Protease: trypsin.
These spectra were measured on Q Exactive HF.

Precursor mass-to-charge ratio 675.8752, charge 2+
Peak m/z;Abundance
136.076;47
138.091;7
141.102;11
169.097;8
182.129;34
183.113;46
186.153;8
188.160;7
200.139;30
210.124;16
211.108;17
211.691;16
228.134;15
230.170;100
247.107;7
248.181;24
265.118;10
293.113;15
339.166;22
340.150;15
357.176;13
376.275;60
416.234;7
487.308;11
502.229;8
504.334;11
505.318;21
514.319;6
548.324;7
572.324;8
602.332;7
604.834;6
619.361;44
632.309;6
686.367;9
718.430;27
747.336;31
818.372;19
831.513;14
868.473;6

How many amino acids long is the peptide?
Number of residues: 9.

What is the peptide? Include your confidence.
QVEYLVNEK[+229.1629] 99%

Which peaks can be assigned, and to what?
230.170 -> whole tag; 376.275 -> y(1); 136.076 -> imm Y; 619.361 -> y(3); 200.139 -> a(2); 718.430 -> y(4); 339.166 -> b(3)-H2O; 505.318 -> y(2); 211.108 -> b(2)-NH3; 210.124 -> b(2)-H2O; 228.134 -> b(2); 293.113 -> internal-EY; 340.150 -> b(3)-NH3; 831.513 -> y(5); 357.176 -> b(3); 487.308 -> y(2)-H2O; 265.118 -> internal-EY-CO; 502.229 -> b(4)-H2O; 602.332 -> y(3)-NH3